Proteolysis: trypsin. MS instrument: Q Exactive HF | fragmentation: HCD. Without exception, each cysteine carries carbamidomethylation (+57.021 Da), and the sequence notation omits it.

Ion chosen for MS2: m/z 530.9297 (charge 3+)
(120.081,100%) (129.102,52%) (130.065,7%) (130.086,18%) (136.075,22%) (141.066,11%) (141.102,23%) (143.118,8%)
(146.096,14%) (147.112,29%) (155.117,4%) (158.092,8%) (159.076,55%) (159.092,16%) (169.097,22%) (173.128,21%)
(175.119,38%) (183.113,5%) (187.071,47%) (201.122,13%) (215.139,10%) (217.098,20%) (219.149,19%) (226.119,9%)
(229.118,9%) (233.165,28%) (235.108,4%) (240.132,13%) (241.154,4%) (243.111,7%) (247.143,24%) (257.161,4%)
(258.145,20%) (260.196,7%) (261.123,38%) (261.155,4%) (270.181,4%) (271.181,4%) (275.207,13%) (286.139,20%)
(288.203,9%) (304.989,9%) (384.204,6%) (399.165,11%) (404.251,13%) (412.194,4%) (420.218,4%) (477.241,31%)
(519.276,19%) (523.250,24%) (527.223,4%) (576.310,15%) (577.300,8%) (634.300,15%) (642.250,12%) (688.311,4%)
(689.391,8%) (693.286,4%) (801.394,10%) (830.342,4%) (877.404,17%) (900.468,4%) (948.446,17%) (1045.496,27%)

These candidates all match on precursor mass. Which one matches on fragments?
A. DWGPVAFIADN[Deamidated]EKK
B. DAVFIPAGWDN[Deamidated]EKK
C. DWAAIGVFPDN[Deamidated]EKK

DAVFIPAGWDN[Deamidated]EKK, option B. b and y ions matched in the spectrum: 5 for A, 11 for B and 5 for C.

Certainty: 99%
Annotated peaks: Imm-F 120.081, y1-H2O 129.102, y1-NH3 130.086, internal-PA-CO 141.102, y1 147.112, a2 159.076, Imm-W 159.092, internal-PA 169.097, b2 187.071, internal-VF-CO 219.149, internal-PAG 226.119, internal-VF 247.143, a3 258.145, y2 275.207, b3 286.139, y3 404.251, internal-PAGW 412.194, y4 519.276, y9^2 523.250, internal-PAGWD 527.223, y5 634.300, internal-PAGWDN[Deamidated] 642.250, y7 877.404, y8 948.446, y9 1045.496